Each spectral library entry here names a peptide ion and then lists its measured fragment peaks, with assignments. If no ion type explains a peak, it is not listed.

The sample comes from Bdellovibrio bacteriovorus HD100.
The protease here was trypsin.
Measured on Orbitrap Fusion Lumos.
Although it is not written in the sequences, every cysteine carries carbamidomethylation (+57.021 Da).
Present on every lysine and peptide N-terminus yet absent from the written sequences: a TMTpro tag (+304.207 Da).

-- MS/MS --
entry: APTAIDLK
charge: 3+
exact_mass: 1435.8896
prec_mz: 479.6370
M/Z	rel. int.	assignment
201.123	123	internal ID-CO
229.118	94	internal ID
282.706	15	y(2)++
300.156	26	internal AID
305.214	93	cleaved tag
348.256	77	a(1)+
376.251	819	b(1)+
451.319	994	y(1)+
473.305	31	b(2)+
498.254	32	internal PTAID
546.356	43	a(3)+
556.341	455	b(3)-H2O+
564.403	459	y(2)+
574.351	484	b(3)+
617.394	174	a(4)+
627.377	125	b(4)-H2O+
645.388	999	b(4)+
661.419	76	y(3)-H2O+
679.430	516	y(3)+
730.479	11	a(5)+
758.475	35	b(5)+
792.515	36	y(4)+
873.498	183	b(6)+
Assignment confidence: high, 99%

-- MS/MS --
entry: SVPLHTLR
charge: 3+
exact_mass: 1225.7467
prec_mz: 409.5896
M/Z	rel. int.	assignment
110.071	284	imm H
175.119	138	y(1)+
215.139	21	internal TL
239.114	60	internal HT
251.150	31	internal LH
254.653	112	y(4)-H2O++
263.658	205	y(4)++
288.203	62	y(2)+
305.214	42	cleaved tag
320.200	30	y(5)++
364.251	56	a(1)+
368.726	72	y(6)++
389.250	355	y(3)+
392.246	624	b(1)+
463.319	173	a(2)+
473.304	120	b(2)-H2O+
491.314	999	b(2)+
508.298	94	y(4)-H2O+
509.281	57	y(4)-NH3+
526.309	568	y(4)+
588.369	37	b(3)+
621.383	23	y(5)-H2O+
622.366	14	y(5)-NH3+
639.393	224	y(5)+
673.456	71	a(4)+
701.453	133	b(4)+
718.434	32	y(6)-H2O+
719.421	34	y(6)-NH3+
736.445	338	y(6)+
835.513	28	y(7)+
Assignment confidence: high, 99%

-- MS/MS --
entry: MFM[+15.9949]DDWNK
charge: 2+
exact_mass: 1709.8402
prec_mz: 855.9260
M/Z	rel. int.	assignment
305.213	216	cleaved tag
408.260	63	a(1)+
436.253	231	b(1)+
451.319	520	y(1)+
555.328	241	a(2)+
565.360	138	y(2)+
583.322	134	b(2)+
751.440	228	y(3)+
781.386	121	b(4)-CH4SO+
823.926	999	prec-CH4SO++
866.467	150	y(4)+
896.411	176	b(5)-CH4SO+
960.414	71	b(5)+
981.499	60	y(5)+
1064.531	72	y(6)-CH4SO+
1196.534	75	b(7)-CH4SO+
1211.607	92	y(7)-CH4SO+
Assignment confidence: high, 99%